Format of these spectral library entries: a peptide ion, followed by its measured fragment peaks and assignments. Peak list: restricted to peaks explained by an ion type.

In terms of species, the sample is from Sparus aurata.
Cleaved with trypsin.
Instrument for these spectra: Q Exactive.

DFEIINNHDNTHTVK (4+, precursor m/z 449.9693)
129.102	14.9 (y1-H2O)
130.086	10.6 (y1-NH3)
147.112	17.9 (y1)
229.092	4.8 (internal-NN)
235.106	100.0 (a2)
245.091	4.4 (b2-H2O)
246.180	7.1 (y2)
263.101	12.4 (b2)
347.227	7.2 (y3)
476.233	9.4 (y8²⁺)
533.255	7.3 (y9²⁺)
581.271	4.8 (y10-H2O²⁺)
581.764	10.3 (y10-NH3²⁺)
590.275	19.7 (y10²⁺)
638.307	6.1 (y11-NH3²⁺)
646.817	17.3 (y11²⁺)
814.400	9.1 (y7)
Conf.: near certain

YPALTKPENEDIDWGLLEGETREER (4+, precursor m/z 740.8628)
230.148	28.3 (internal-TK)
233.127	26.4 (a2)
261.121	21.0 (b2)
282.179	14.9 (internal-PAL)
304.159	24.5 (y2)
332.158	11.9 (b3)
438.709	14.8 (y7²⁺)
511.320	7.9 (internal-PALTK)
559.772	12.1 (y9²⁺)
585.211	9.2 (internal-PENED)
616.312	11.2 (y10²⁺)
629.797	8.0 (b11²⁺)
644.823	58.2 (y11²⁺)
700.091	16.6 (y24⁴⁺)
700.342	38.0 (y24⁴⁺ iso1)
700.592	32.4 (y24⁴⁺ iso2)
737.862	79.6 (y12²⁺)
763.016	8.8 (y19³⁺)
763.349	15.2 (y19³⁺ iso1)
795.375	64.0 (y13²⁺)
805.713	10.9 (y20³⁺)
839.393	8.2 (y21³⁺)
851.917	28.9 (y14²⁺)
877.091	10.9 (y22³⁺)
877.424	21.1 (y22³⁺ iso1)
900.769	33.1 (y23³⁺)
909.429	25.4 (y15²⁺)
933.120	10.2 (y24³⁺)
933.454	20.5 (y24³⁺ iso1)
973.951	10.3 (y16²⁺)
1030.972	11.4 (y17²⁺)
1135.516	8.6 (y19-NH3²⁺)
1144.019	100.0 (y19²⁺)
1258.588	12.5 (b11)
1474.720	8.1 (y12)
Conf.: near certain